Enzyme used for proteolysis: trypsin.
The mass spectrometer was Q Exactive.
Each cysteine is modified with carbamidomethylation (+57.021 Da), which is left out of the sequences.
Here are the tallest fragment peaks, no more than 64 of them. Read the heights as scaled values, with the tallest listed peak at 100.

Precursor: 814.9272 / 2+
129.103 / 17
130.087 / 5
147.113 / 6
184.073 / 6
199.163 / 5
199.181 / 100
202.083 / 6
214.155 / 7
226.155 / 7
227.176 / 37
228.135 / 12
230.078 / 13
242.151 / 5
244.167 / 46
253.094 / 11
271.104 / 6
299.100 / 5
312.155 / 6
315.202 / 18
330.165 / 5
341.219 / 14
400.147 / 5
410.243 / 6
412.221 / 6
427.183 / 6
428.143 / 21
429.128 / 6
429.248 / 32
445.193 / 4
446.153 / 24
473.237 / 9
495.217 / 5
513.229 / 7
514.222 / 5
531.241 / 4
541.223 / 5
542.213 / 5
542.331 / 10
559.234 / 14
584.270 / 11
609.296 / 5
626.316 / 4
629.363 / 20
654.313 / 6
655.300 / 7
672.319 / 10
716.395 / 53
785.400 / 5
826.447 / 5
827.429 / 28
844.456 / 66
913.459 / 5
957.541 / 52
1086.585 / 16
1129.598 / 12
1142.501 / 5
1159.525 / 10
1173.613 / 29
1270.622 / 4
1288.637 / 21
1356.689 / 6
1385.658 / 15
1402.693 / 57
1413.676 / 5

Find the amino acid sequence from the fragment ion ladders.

The precursor has m/z 814.9272 and charge 2+, which gives a neutral mass of 1627.840 Da.

Reading the y ions from the C-terminus, with water plus a proton (19.018) as the start:
y1 147.113: +128.095 = K
y2 244.167: +97.054 = P
y3 315.202: +71.035 = A
y4 429.248: +114.046 = N
y5 542.331: +113.083 = L/I
y6 629.363: +87.032 = S
y7 716.395: +87.032 = S
y8 844.456: +128.061 = Q
y9 957.541: +113.085 = L/I
y10 1086.585: +129.044 = E
y11 1173.613: +87.028 = S
y12 1288.637: +115.024 = tentatively D
y13 1402.693: +114.056 = N
End of the y ladder to MH+: 226.15 = tentatively L/I + L/I

b ions in order from the N-terminus, measured from a proton (1.007):
b2 227.176: +226.169 = tentatively L/I + L/I
b3 341.219: +114.043 = N
b 672.319: +331.100 = an open gap
b 785.400: +113.081 = L/I
b 913.459: +128.059 = Q

So far the sequence reads [226.169 Da]N[115.024 Da]SELQSSLNAPK, with masses in place of the unread parts. Any L could be I.

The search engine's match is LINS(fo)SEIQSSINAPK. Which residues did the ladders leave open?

The gap of 226.169 is LI, calculated 226.168.
The gap of 115.024 is S(fo), calculated 115.027.
The whole peptide comes to 1627.842 Da, against 1627.840 measured.

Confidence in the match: 85%
Other possibilities: LINSS(fo)EIQSSINAPK, 5%
Identified fragments, taking the likeliest candidate: {"199.181": "a2", "844.456": "y8", "1402.693": "y13", "716.395": "y7", "957.541": "y9", "244.167": "y2", "227.176": "b2", "429.248": "y4", "1173.613": "y11", "827.429": "y8-NH3", "446.153": "int NS(fo)SE", "1288.637": "y12", "629.363": "y6", "315.202": "y3", "129.103": "y1-H2O", "1086.585": "y10", "1385.658": "y13-NH3", "341.219": "b3", "230.078": "int NS(fo)", "228.135": "int IN", "672.319": "b6", "542.331": "y5", "226.155": "y2-H2O", "214.155": "int IQ-CO", "655.300": "b6-NH3", "147.113": "y1", "202.083": "int NS(fo)-CO", "312.155": "int SEI-H2O", "412.221": "y4-NH3", "654.313": "b6-H2O", "330.165": "int SEI", "826.447": "y8-H2O", "242.151": "int IQ", "785.400": "b7", "130.087": "y1-NH3", "913.459": "b8", "1270.622": "y12-H2O", "445.193": "int S(fo)SEI"}